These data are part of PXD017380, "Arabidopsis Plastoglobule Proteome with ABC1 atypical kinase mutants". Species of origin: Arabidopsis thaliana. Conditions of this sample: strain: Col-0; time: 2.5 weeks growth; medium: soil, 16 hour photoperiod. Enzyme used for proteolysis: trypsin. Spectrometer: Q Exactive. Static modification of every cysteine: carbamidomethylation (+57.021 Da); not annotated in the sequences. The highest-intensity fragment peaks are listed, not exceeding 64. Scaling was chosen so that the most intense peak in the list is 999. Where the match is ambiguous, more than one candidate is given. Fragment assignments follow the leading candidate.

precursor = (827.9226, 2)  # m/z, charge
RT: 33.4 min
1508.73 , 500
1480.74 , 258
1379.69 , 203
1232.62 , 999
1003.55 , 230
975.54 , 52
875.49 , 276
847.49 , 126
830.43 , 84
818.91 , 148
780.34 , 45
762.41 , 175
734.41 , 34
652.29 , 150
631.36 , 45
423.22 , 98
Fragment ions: {"y3": 423.22, "b5": 631.36, "y6": 652.29, "a6": 734.41, "b6": 762.41, "y7": 780.34, "prec-H2O 2+": 818.91, "a7": 847.49, "b7": 875.49, "a8": 975.54, "b8": 1003.55, "b11": 1232.62, "b12": 1379.69, "a13": 1480.74, "b13": 1508.73}
Peptide: VIRDFMIQGGDFEK
Certainty: very strong
Alternatives: none
PTMs: none
Formula: C74H115N19O22S
Theoretical neutral mass: 1653.8185 Da
Share of listed intensity explained: 98%
Cleavages seen: 7 of 13
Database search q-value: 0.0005
Protein match: Photosynthetic NDH subunit of lumenal location 5, chloroplastic (PNSL5, Q9ASS6)
Position in protein: 145-158
Species: Arabidopsis thaliana
Neutral mass: 1653.831 Da
Order not fixed by the main ion series: V1-F5, G9-D11